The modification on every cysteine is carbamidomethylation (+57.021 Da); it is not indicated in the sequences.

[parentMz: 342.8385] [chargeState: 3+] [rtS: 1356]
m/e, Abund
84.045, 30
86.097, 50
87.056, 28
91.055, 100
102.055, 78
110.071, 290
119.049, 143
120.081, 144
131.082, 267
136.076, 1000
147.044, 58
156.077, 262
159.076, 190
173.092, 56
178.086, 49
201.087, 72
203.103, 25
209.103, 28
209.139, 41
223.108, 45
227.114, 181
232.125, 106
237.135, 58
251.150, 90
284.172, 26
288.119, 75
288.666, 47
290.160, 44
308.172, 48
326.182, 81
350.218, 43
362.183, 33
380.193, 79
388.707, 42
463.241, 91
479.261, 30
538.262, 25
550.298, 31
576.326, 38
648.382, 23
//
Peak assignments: 156.077 is y(1) +H, 227.114 is y(2) +A, 326.182 is y(3) +V, 463.241 is y(4) +H, 232.125 is y(4)(2+), 576.326 is y(5) +L, 288.666 is y(5)(2+), 388.707 is y(7)(2+) +AE, 209.103 is y(2)-H2O, 308.172 is y(3)-H2O, 223.108 is a(2), 131.082 is int SA-CO, 159.076 is int SA, 173.092 is int AE-CO, 201.087 is int AE, 209.139 is int HV-CO, 237.135 is int HV, 251.150 is int LH, 288.119 is int SAE, 350.218 is int LHV, 362.183 is int ELH-H2O, 380.193 is int ELH, 479.261 is int ELHV, 84.045 is Imm-E-H2O, 86.097 is Imm-L/I, 102.055 is Imm-E, 110.071 is Imm-H, 136.076 is Imm-Y
Best hit: YSAELHVAH [secure, 99%]
Mods: none; Formula: C46H67N13O14; Theoretical neutral mass: 1025.4930 Da; Bond coverage: 6 of 8; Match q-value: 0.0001; Protein match: Carbonic anhydrase 1 (CA1, P00915); Order not shown by the fragments: Y1-S2, A3-E4

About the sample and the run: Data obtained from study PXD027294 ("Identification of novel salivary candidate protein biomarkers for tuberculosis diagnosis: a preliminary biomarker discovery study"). This sample is of Homo sapiens origin. Sample details: material: saliva. Digest: trypsin. Mass spectrometer Q Exactive, fragmentation HCD.